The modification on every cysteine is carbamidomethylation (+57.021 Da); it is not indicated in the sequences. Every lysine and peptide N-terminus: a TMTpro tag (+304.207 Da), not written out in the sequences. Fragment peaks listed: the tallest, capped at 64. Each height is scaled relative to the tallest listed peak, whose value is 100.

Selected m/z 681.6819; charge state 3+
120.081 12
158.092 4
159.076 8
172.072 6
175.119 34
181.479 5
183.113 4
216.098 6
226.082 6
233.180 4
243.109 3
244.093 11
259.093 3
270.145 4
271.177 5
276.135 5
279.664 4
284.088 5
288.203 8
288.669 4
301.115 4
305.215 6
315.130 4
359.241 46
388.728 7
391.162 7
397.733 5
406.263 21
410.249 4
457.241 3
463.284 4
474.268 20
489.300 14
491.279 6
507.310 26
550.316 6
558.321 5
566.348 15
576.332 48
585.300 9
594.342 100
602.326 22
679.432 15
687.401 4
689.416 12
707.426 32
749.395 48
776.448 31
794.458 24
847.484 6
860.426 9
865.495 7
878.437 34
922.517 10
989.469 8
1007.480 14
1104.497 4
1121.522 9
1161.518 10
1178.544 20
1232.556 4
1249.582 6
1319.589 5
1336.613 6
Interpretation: TTSISAGNEEFQDAIR
Match confidence: high
Runners-up: -
Modifications: only the fixed ones
Molecular formula: C80[13C]7H140N22[15N]2O32
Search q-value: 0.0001
Residues the ladder does not order: none
Fragment annotation:
120.081 12 immonium F
158.092 4 y1-NH3
159.076 8 internal SA
172.072 6 internal GN
175.119 34 y1
181.479 5 none
183.113 4 none
216.098 6 internal SAG
226.082 6 internal NE-H2O
233.180 4 none
243.109 3 internal AGN
244.093 11 internal NE
259.093 3 internal EE
270.145 4 none
271.177 5 y2-NH3
276.135 5 internal FQ
279.664 4 none
284.088 5 none
288.203 8 y2
288.669 4 none
301.115 4 internal GNE
305.215 6 whole tag
315.130 4 internal QDA
359.241 46 y3
388.728 7 none
391.162 7 internal FQD
397.733 5 none
406.263 21 b1
410.249 4 none
457.241 3 y4-NH3
463.284 4 none
474.268 20 y4
489.300 14 b2-H2O
491.279 6 none
507.310 26 b2
550.316 6 none
558.321 5 none
566.348 15 a3
576.332 48 b3-H2O
585.300 9 y5-NH3
594.342 100 b3
602.326 22 y5
679.432 15 a4
687.401 4 none
689.416 12 b4-H2O
707.426 32 b4
749.395 48 y6
776.448 31 b5-H2O
794.458 24 b5
847.484 6 b6-H2O
860.426 9 y7-H2O
865.495 7 b6
878.437 34 y7
922.517 10 b7
989.469 8 y8-H2O
1007.480 14 y8
1104.497 4 y9-NH3
1121.522 9 y9
1161.518 10 y10-NH3
1178.544 20 y10
1232.556 4 y11-NH3
1249.582 6 y11
1319.589 5 y12-NH3
1336.613 6 y12

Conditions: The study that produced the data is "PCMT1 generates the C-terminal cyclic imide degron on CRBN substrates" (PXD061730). Species listed for the study: Homo sapiens and Mus musculus. Recorded for this sample: run type: fraction series; material: hippocampus; tmt channels: wild type and Crbn knockout mice (4 each); fraction: 14. Proteins were proteolysed with trypsin. Instrument: Orbitrap Eclipse, HCD.